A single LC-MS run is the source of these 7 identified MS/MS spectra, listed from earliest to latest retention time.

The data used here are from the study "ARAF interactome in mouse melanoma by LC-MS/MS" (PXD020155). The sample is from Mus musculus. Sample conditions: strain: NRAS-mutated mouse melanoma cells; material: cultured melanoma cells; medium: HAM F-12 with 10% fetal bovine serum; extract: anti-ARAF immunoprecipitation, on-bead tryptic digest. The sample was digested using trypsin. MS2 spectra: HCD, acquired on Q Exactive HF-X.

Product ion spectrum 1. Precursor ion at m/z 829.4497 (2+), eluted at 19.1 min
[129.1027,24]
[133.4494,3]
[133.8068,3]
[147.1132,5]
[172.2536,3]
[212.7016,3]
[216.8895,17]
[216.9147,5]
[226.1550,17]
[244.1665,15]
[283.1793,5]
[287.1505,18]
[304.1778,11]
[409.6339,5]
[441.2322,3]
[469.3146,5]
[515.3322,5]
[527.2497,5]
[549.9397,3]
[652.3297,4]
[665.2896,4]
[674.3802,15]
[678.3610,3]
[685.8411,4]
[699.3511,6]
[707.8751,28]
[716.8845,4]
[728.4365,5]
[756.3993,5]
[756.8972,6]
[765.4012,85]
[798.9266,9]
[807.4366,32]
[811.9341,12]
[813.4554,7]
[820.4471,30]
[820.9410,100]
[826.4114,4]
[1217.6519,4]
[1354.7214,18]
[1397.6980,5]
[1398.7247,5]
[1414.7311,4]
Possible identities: {"FRHGFREGTTPKPK": "90%"}
Fragment matches:
[129.1027,24] = y1-H2O
[133.4494,3] = ?
[133.8068,3] = ?
[147.1132,5] = y1
[172.2536,3] = ?
[212.7016,3] = ?
[216.8895,17] = ?
[216.9147,5] = ?
[226.1550,17] = y2-H2O
[244.1665,15] = y2
[283.1793,5] = ?
[287.1505,18] = b2-NH3
[304.1778,11] = b2
[409.6339,5] = ?
[441.2322,3] = b3
[469.3146,5] = y4
[515.3322,5] = ?
[527.2497,5] = ?
[549.9397,3] = ?
[652.3297,4] = ?
[665.2896,4] = ?
[674.3802,15] = ?
[678.3610,3] = ?
[685.8411,4] = ?
[699.3511,6] = b12-NH3++
[707.8751,28] = b12++
[716.8845,4] = ?
[728.4365,5] = y7
[756.3993,5] = b13++
[756.8972,6] = b13++ 13C
[765.4012,85] = ?
[798.9266,9] = ?
[807.4366,32] = ?
[811.9341,12] = ?
[813.4554,7] = ?
[820.4471,30] = parent-H2O++
[820.9410,100] = parent-NH3++
[826.4114,4] = ?
[1217.6519,4] = y11
[1354.7214,18] = y12
[1397.6980,5] = b12-NH3
[1398.7247,5] = ?
[1414.7311,4] = b12

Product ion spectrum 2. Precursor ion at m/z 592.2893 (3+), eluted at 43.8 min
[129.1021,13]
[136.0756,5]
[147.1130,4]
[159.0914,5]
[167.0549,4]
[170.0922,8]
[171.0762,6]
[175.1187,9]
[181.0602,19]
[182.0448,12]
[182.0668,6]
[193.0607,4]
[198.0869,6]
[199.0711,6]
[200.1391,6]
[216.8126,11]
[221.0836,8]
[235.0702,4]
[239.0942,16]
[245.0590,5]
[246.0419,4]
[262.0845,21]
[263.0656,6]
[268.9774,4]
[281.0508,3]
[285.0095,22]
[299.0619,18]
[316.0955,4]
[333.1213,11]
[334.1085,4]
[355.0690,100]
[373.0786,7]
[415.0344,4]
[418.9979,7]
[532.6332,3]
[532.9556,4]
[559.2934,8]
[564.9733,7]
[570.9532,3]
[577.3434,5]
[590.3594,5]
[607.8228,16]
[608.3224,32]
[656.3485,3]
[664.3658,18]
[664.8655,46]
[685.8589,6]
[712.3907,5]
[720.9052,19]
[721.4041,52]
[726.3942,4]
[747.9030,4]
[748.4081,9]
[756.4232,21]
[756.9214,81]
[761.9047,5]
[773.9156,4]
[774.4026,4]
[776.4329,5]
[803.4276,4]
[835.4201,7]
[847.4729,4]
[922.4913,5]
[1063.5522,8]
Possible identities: {"DM(+15.99)AAGHLSEAWSRVTK": "90%"}
Fragment matches:
[129.1021,13] = y1-H2O
[136.0756,5] = ?
[147.1130,4] = y1
[159.0914,5] = imm. W
[167.0549,4] = ?
[170.0922,8] = ?
[171.0762,6] = ?
[175.1187,9] = ?
[181.0602,19] = ?
[182.0448,12] = ?
[182.0668,6] = ?
[193.0607,4] = ?
[198.0869,6] = ?
[199.0711,6] = b2-CH4SO
[200.1391,6] = ?
[216.8126,11] = ?
[221.0836,8] = ?
[235.0702,4] = a2
[239.0942,16] = ?
[245.0590,5] = b2-H2O
[246.0419,4] = ?
[262.0845,21] = ?
[263.0656,6] = b2
[268.9774,4] = ?
[281.0508,3] = ?
[285.0095,22] = ?
[299.0619,18] = ?
[316.0955,4] = b3-H2O
[333.1213,11] = ?
[334.1085,4] = b3
[355.0690,100] = ?
[373.0786,7] = ?
[415.0344,4] = ?
[418.9979,7] = ?
[532.6332,3] = ?
[532.9556,4] = ?
[559.2934,8] = ?
[564.9733,7] = ?
[570.9532,3] = parent-CH4SO+++
[577.3434,5] = ?
[590.3594,5] = y5
[607.8228,16] = ?
[608.3224,32] = ?
[656.3485,3] = ?
[664.3658,18] = ?
[664.8655,46] = ?
[685.8589,6] = y12++
[712.3907,5] = ?
[720.9052,19] = ?
[721.4041,52] = ?
[726.3942,4] = ?
[747.9030,4] = y14-H2O++
[748.4081,9] = ?
[756.4232,21] = ?
[756.9214,81] = ?
[761.9047,5] = ?
[773.9156,4] = ?
[774.4026,4] = ?
[776.4329,5] = y6
[803.4276,4] = ?
[835.4201,7] = ?
[847.4729,4] = y7
[922.4913,5] = ?
[1063.5522,8] = y9

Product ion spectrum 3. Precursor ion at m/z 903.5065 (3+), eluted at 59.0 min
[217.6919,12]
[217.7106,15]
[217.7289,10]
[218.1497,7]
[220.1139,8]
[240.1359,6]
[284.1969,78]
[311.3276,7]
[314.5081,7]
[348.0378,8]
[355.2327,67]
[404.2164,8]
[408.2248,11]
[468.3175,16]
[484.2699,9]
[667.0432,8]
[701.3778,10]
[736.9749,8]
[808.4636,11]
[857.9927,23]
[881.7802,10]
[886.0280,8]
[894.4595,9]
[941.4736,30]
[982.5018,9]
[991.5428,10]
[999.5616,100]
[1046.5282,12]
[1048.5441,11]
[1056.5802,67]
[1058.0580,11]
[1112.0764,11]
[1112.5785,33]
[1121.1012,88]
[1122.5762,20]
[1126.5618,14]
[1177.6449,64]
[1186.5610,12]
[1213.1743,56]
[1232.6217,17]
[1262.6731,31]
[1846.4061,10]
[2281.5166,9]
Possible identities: {"AIVAIENPADVSVISSRNTGQRAVLK": "90%"}
Fragment matches:
[217.6919,12] = ?
[217.7106,15] = ?
[217.7289,10] = ?
[218.1497,7] = ?
[220.1139,8] = ?
[240.1359,6] = ?
[284.1969,78] = b3
[311.3276,7] = ?
[314.5081,7] = ?
[348.0378,8] = ?
[355.2327,67] = b4
[404.2164,8] = ?
[408.2248,11] = ?
[468.3175,16] = b5
[484.2699,9] = ?
[667.0432,8] = ?
[701.3778,10] = ?
[736.9749,8] = ?
[808.4636,11] = b8
[857.9927,23] = y16++
[881.7802,10] = ?
[886.0280,8] = ?
[894.4595,9] = ?
[941.4736,30] = ?
[982.5018,9] = ?
[991.5428,10] = ?
[999.5616,100] = y19++
[1046.5282,12] = ?
[1048.5441,11] = ?
[1056.5802,67] = y20++
[1058.0580,11] = ?
[1112.0764,11] = y21-H2O++
[1112.5785,33] = y21-NH3++
[1121.1012,88] = y21++
[1122.5762,20] = ?
[1126.5618,14] = ?
[1177.6449,64] = y22++
[1186.5610,12] = ?
[1213.1743,56] = y23++
[1232.6217,17] = ?
[1262.6731,31] = y24++
[1846.4061,10] = ?
[2281.5166,9] = ?

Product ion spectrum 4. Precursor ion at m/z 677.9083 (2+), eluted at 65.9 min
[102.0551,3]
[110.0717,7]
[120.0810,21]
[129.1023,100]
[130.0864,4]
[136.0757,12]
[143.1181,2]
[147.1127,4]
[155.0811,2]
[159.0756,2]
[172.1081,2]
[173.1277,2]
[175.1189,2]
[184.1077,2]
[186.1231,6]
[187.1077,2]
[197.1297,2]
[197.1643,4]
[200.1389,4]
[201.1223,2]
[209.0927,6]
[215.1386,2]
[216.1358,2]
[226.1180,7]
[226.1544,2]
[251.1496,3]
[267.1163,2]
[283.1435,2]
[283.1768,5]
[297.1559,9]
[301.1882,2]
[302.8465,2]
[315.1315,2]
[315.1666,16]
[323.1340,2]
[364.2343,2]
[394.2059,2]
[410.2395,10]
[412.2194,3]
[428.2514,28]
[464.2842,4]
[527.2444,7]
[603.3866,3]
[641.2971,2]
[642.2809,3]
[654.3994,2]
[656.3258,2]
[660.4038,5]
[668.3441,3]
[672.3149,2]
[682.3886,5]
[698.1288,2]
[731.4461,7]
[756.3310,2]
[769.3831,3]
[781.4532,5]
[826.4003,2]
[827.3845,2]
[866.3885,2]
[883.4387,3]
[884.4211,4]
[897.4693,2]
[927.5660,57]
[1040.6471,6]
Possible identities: {"DAKIPVAGPFLVK": "99%"}
Fragment matches:
[102.0551,3] = ?
[110.0717,7] = ?
[120.0810,21] = imm. F
[129.1023,100] = y1-H2O
[130.0864,4] = y1-NH3
[136.0757,12] = ?
[143.1181,2] = ?
[147.1127,4] = y1
[155.0811,2] = GP internal
[159.0756,2] = a2
[172.1081,2] = ?
[173.1277,2] = ?
[175.1189,2] = ?
[184.1077,2] = ?
[186.1231,6] = ?
[187.1077,2] = ?
[197.1297,2] = PV internal
[197.1643,4] = ?
[200.1389,4] = AK internal
[201.1223,2] = ?
[209.0927,6] = ?
[215.1386,2] = ?
[216.1358,2] = ?
[226.1180,7] = AGP internal
[226.1544,2] = ?
[251.1496,3] = ?
[267.1163,2] = ?
[283.1435,2] = ?
[283.1768,5] = ?
[297.1559,9] = b3-H2O
[301.1882,2] = ?
[302.8465,2] = ?
[315.1315,2] = ?
[315.1666,16] = b3
[323.1340,2] = ?
[364.2343,2] = ?
[394.2059,2] = ?
[410.2395,10] = b4-H2O
[412.2194,3] = ?
[428.2514,28] = b4
[464.2842,4] = y9++
[527.2444,7] = ?
[603.3866,3] = y5
[641.2971,2] = ?
[642.2809,3] = ?
[654.3994,2] = ?
[656.3258,2] = ?
[660.4038,5] = y6
[668.3441,3] = ?
[672.3149,2] = ?
[682.3886,5] = ?
[698.1288,2] = ?
[731.4461,7] = y7
[756.3310,2] = ?
[769.3831,3] = ?
[781.4532,5] = ?
[826.4003,2] = ?
[827.3845,2] = ?
[866.3885,2] = ?
[883.4387,3] = ?
[884.4211,4] = ?
[897.4693,2] = ?
[927.5660,57] = y9
[1040.6471,6] = y10

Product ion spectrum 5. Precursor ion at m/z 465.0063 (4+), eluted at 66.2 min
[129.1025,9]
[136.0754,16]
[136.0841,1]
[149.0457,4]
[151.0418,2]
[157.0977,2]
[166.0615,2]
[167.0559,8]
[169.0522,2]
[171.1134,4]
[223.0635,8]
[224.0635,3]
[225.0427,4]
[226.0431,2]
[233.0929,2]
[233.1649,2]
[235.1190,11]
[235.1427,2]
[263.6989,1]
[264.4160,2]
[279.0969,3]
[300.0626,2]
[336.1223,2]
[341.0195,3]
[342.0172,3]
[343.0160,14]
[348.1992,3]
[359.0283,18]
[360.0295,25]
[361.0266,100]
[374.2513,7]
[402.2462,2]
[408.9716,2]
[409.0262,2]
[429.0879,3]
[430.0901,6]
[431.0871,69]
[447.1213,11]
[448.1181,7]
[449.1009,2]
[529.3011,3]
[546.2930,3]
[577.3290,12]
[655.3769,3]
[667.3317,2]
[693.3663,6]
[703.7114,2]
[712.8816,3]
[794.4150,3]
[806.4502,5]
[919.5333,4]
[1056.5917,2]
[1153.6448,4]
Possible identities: {"LGVYDGVPHLIFGDARK": "99%"}
Fragment matches:
[129.1025,9] = y1-H2O
[136.0754,16] = imm. Y
[136.0841,1] = ?
[149.0457,4] = ?
[151.0418,2] = ?
[157.0977,2] = ?
[166.0615,2] = ?
[167.0559,8] = ?
[169.0522,2] = ?
[171.1134,4] = b2
[223.0635,8] = ?
[224.0635,3] = ?
[225.0427,4] = ?
[226.0431,2] = ?
[233.0929,2] = ?
[233.1649,2] = ?
[235.1190,11] = ?
[235.1427,2] = ?
[263.6989,1] = ?
[264.4160,2] = ?
[279.0969,3] = ?
[300.0626,2] = ?
[336.1223,2] = ?
[341.0195,3] = ?
[342.0172,3] = ?
[343.0160,14] = ?
[348.1992,3] = ?
[359.0283,18] = ?
[360.0295,25] = ?
[361.0266,100] = ?
[374.2513,7] = y3
[402.2462,2] = ?
[408.9716,2] = ?
[409.0262,2] = ?
[429.0879,3] = ?
[430.0901,6] = ?
[431.0871,69] = ?
[447.1213,11] = ?
[448.1181,7] = ?
[449.1009,2] = ?
[529.3011,3] = ?
[546.2930,3] = y5
[577.3290,12] = y10++
[655.3769,3] = y12++
[667.3317,2] = ?
[693.3663,6] = y6
[703.7114,2] = ?
[712.8816,3] = y13++
[794.4150,3] = y14++
[806.4502,5] = y7
[919.5333,4] = y8
[1056.5917,2] = y9
[1153.6448,4] = y10

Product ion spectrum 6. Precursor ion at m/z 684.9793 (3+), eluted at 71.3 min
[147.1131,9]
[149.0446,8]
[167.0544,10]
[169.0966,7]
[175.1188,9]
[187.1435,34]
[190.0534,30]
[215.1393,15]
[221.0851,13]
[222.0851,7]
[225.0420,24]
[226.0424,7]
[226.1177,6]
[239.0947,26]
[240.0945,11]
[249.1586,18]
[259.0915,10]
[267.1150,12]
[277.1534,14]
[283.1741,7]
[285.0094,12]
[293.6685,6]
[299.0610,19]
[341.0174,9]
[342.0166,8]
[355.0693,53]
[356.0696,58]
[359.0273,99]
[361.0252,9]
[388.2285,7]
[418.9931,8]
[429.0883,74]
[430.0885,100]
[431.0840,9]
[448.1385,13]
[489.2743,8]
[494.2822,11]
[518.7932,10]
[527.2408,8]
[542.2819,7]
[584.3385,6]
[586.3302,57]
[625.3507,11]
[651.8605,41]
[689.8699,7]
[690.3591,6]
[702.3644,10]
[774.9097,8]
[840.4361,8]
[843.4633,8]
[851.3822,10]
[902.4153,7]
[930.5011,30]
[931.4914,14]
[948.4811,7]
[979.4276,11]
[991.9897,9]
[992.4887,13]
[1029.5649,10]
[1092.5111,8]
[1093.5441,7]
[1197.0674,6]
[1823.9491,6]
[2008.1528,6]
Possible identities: {"(+42.01)-M(+15.99)EEMSGDSVVSSAVPAAATR": "90%"}
Fragment matches:
[147.1131,9] = ?
[149.0446,8] = ?
[167.0544,10] = ?
[169.0966,7] = ?
[175.1188,9] = y1
[187.1435,34] = ?
[190.0534,30] = b1
[215.1393,15] = ?
[221.0851,13] = ?
[222.0851,7] = ?
[225.0420,24] = ?
[226.0424,7] = ?
[226.1177,6] = ?
[239.0947,26] = ?
[240.0945,11] = ?
[249.1586,18] = ?
[259.0915,10] = ?
[267.1150,12] = ?
[277.1534,14] = ?
[283.1741,7] = ?
[285.0094,12] = ?
[293.6685,6] = y6++
[299.0610,19] = ?
[341.0174,9] = ?
[342.0166,8] = ?
[355.0693,53] = ?
[356.0696,58] = ?
[359.0273,99] = ?
[361.0252,9] = ?
[388.2285,7] = ?
[418.9931,8] = ?
[429.0883,74] = ?
[430.0885,100] = ?
[431.0840,9] = ?
[448.1385,13] = b3
[489.2743,8] = y5
[494.2822,11] = ?
[518.7932,10] = ?
[527.2408,8] = ?
[542.2819,7] = ?
[584.3385,6] = ?
[586.3302,57] = y6
[625.3507,11] = ?
[651.8605,41] = ?
[689.8699,7] = ?
[690.3591,6] = ?
[702.3644,10] = ?
[774.9097,8] = ?
[840.4361,8] = ?
[843.4633,8] = y9
[851.3822,10] = ?
[902.4153,7] = ?
[930.5011,30] = y10
[931.4914,14] = ?
[948.4811,7] = ?
[979.4276,11] = ?
[991.9897,9] = ?
[992.4887,13] = ?
[1029.5649,10] = y11
[1092.5111,8] = ?
[1093.5441,7] = ?
[1197.0674,6] = ?
[1823.9491,6] = ?
[2008.1528,6] = ?

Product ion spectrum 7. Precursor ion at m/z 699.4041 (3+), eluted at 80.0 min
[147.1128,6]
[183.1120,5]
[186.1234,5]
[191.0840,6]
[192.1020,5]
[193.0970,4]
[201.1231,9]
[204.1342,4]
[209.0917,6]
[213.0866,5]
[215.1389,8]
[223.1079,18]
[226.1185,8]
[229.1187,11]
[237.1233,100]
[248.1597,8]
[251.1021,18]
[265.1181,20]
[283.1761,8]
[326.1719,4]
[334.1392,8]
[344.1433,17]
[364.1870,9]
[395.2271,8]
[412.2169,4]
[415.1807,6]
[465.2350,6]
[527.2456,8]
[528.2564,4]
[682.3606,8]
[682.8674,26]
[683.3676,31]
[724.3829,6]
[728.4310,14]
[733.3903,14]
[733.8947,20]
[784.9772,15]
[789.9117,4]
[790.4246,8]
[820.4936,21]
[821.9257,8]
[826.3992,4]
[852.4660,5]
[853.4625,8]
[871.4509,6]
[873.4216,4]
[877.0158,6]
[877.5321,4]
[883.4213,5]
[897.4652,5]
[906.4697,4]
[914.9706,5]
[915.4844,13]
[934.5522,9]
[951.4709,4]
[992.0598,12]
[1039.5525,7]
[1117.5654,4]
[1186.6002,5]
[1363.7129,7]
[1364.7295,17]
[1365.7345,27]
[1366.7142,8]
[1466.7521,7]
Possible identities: {"LDDLALLEDLEKQRALIK": "90%"}
Fragment matches:
[147.1128,6] = y1
[183.1120,5] = ?
[186.1234,5] = ?
[191.0840,6] = ?
[192.1020,5] = ?
[193.0970,4] = ?
[201.1231,9] = a2
[204.1342,4] = ?
[209.0917,6] = ?
[213.0866,5] = ?
[215.1389,8] = ?
[223.1079,18] = ?
[226.1185,8] = ?
[229.1187,11] = b2
[237.1233,100] = ?
[248.1597,8] = ?
[251.1021,18] = ?
[265.1181,20] = ?
[283.1761,8] = ?
[326.1719,4] = ?
[334.1392,8] = ?
[344.1433,17] = b3
[364.1870,9] = ?
[395.2271,8] = ?
[412.2169,4] = ?
[415.1807,6] = ?
[465.2350,6] = ?
[527.2456,8] = ?
[528.2564,4] = b5
[682.3606,8] = ?
[682.8674,26] = ?
[683.3676,31] = ?
[724.3829,6] = ?
[728.4310,14] = y12++
[733.3903,14] = ?
[733.8947,20] = ?
[784.9772,15] = y13++
[789.9117,4] = ?
[790.4246,8] = ?
[820.4936,21] = y14++
[821.9257,8] = ?
[826.3992,4] = ?
[852.4660,5] = ?
[853.4625,8] = b15-H2O++
[871.4509,6] = ?
[873.4216,4] = ?
[877.0158,6] = y15++
[877.5321,4] = ?
[883.4213,5] = ?
[897.4652,5] = ?
[906.4697,4] = ?
[914.9706,5] = ?
[915.4844,13] = ?
[934.5522,9] = y16++
[951.4709,4] = ?
[992.0598,12] = y17++
[1039.5525,7] = ?
[1117.5654,4] = ?
[1186.6002,5] = ?
[1363.7129,7] = ?
[1364.7295,17] = ?
[1365.7345,27] = ?
[1366.7142,8] = ?
[1466.7521,7] = ?